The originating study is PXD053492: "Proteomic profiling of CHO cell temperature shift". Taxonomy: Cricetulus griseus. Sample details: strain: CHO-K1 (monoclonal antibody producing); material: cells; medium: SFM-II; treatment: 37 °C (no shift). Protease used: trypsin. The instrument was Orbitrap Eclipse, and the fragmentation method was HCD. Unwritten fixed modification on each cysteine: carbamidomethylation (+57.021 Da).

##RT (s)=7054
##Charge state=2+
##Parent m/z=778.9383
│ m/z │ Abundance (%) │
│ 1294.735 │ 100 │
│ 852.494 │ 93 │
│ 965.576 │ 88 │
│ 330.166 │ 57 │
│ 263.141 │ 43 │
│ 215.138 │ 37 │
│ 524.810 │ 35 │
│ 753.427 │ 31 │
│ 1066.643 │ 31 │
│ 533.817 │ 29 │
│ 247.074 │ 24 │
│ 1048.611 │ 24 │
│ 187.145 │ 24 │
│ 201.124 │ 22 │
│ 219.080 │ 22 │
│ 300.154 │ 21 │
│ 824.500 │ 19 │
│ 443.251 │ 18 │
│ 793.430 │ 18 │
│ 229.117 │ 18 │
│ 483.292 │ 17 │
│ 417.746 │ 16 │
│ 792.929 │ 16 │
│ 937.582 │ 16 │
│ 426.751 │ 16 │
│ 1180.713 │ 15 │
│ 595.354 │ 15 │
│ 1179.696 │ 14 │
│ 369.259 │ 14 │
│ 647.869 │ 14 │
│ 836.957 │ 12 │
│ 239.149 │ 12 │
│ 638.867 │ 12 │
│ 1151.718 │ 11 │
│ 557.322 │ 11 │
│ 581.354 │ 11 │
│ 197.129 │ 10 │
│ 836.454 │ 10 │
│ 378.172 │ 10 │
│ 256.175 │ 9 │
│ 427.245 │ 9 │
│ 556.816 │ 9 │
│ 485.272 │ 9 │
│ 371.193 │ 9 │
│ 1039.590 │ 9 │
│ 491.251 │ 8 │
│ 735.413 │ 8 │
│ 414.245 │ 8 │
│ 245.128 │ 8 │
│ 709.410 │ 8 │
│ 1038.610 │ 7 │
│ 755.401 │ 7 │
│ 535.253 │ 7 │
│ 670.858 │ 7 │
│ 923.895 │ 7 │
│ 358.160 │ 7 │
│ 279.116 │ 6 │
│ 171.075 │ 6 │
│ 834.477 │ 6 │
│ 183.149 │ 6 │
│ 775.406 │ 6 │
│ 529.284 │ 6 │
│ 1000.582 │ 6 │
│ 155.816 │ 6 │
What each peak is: 1294.735 -> b12 | 852.494 -> b8 | 965.576 -> b9 | 330.166 -> internal TLD | 263.141 -> y2 | 215.138 -> internal LT | 524.810 -> b10-H2O 2+ | 753.427 -> b7 | 1066.643 -> b10 | 533.817 -> b10 2+ | 247.074 -> internal DM | 1048.611 -> b10-H2O | 187.145 -> internal LT-CO | 201.124 -> internal TV | 219.080 -> internal DM-CO | 824.500 -> a8 | 443.251 -> internal LTLD | 229.117 -> internal LD | 483.292 -> b9 2+ | 417.746 -> b8-H2O 2+ | 937.582 -> a9 | 426.751 -> b8 2+ | 595.354 -> b5 | 1179.696 -> b11 | 369.259 -> b3 | 647.869 -> b12 2+ | 239.149 -> b2-NH3 | 638.867 -> b12-H2O 2+ | 1151.718 -> a11 | 581.354 -> b11-H2O 2+ | 197.129 -> internal LT-H2O | 378.172 -> y3 | 256.175 -> b2 | 491.251 -> y4 | 735.413 -> b7-H2O | 834.477 -> b8-H2O
Leading candidate: VRIPEGTVLTLDML
Estimated confidence: 99%
Chemical formula: C69H121N17O21S; Theoretical neutral mass: 1555.8644 Da; Error: -1.5 ppm; Backbone bonds with an ion: 9 of 13